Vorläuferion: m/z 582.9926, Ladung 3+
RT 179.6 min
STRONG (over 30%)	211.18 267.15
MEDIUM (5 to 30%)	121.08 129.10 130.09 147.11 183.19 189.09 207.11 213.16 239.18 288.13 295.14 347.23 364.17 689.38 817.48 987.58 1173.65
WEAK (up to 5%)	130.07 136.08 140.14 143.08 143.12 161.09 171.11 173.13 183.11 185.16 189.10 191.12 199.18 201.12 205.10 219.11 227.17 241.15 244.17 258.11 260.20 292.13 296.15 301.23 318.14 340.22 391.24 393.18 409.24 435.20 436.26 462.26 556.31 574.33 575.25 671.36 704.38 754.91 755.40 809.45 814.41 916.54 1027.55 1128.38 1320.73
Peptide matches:
1) (+26.02)-VLTSFGEAVKNLDSIK, probability 0.85
Modifications: an acetaldehyde adduct on the N-terminus | Theoretical neutral mass: 1745.9564 Da | Share of listed intensity explained: 63% | Bonds covered: 12 of 15 | Neutral mass: 1745.956 Da | Order not fixed by the main ion series: V1-L2, G6-E7, N11-L12
Peak labels: a2 211.18; y1-H2O 129.10; y1 147.11; b2 239.18; y1-NH3 130.09; y7 817.48; y6 689.38; y3 347.23; y9 987.58; y11 1173.65; int. TS 189.09; y14++ 754.91; y2 260.20; b3 340.22; int. GEA 258.11; y8 916.54; int. TS-CO 161.09; y6-H2O 671.36; int. SI-CO 173.13; y7++ 409.24; int. AV-CO 143.12; y4 462.26; y12 1320.73; int. SI 201.12; int. TSFG 393.18; int. SI-H2O 183.11; b5-H2O 556.31; y13++ 704.38; b5 574.33; int. SFG 292.13; int. FG 205.10; int. AV 171.11

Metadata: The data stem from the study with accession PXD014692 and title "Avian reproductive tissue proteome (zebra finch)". Species sampled: Taeniopygia guttata. Recorded for this sample: run type: fraction series; extract: RIPA buffer protein extract, SDS-PAGE in-gel tryptic digest. The digestion used trypsin. Recorded with HCD fragmentation (instrument: Q Exactive).